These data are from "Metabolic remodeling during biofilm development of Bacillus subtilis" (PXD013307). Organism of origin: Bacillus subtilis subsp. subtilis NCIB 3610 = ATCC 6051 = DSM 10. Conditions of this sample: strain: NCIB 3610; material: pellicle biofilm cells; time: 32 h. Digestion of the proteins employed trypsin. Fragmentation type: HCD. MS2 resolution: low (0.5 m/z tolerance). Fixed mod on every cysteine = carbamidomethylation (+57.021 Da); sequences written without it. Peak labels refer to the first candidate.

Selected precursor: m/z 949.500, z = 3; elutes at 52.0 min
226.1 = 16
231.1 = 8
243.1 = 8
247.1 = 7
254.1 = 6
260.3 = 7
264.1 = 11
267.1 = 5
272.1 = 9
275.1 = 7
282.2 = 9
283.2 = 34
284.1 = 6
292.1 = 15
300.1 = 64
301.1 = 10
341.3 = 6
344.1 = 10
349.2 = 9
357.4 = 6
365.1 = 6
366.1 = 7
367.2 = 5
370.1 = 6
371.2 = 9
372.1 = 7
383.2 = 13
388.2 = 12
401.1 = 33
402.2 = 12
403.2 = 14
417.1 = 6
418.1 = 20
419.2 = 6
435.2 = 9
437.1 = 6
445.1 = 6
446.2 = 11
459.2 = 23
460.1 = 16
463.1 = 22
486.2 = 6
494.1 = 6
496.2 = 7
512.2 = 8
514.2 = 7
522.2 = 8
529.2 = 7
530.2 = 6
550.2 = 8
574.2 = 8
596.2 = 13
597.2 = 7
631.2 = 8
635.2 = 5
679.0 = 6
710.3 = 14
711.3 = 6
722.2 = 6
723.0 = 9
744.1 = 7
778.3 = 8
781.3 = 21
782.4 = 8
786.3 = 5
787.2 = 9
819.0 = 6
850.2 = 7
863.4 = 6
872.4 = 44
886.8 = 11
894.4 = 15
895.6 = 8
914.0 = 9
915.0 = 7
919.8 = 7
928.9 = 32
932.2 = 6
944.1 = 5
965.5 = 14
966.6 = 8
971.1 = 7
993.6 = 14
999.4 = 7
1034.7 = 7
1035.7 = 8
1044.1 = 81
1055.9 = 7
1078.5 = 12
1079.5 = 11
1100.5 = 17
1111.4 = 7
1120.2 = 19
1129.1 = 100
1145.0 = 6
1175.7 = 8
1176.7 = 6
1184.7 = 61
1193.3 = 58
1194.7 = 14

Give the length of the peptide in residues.
26 amino acid residues.

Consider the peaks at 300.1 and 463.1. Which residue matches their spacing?
Gap 163.0: tyrosine (Y), residue mass 163.1.

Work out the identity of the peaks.
* 243.1 = y2-NH3
* 260.3 = y2
* 272.1 = a3
* 300.1 = b3
* 370.1 = y3-H2O
* 371.2 = y3-NH3
* 388.2 = y3
* 445.1 = b4-H2O
* 446.2 = b4-NH3
* 459.2 = y4
* 463.1 = b4
* 574.2 = b5-NH3
* 596.2 = y5
* 710.3 = y6
* 711.3 = y6 13C
* 722.2 = y13²⁺
* 781.3 = y7
* 782.4 = y7 13C
* 787.2 = y14²⁺
* 872.4 = y16²⁺
* 894.4 = y8
* 895.6 = y8 13C
* 928.9 = y17²⁺
* 965.5 = y9
* 966.6 = y9 13C
* 1044.1 = y19²⁺
* 1078.5 = y10
* 1100.5 = y20²⁺
* 1175.7 = y11-H2O
* 1176.7 = y11-H2O 13C
* 1194.7 = b22²⁺

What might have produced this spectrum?
GNQYQGITEIGIEHLDLALANHAQIK
ID confidence: 0.99
Lower-ranked matches: nothing close

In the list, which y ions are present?
y2, y3, y4, y5, y6, y7, y8, y9, y10, y13, y14, y16, y17, y19 and y20.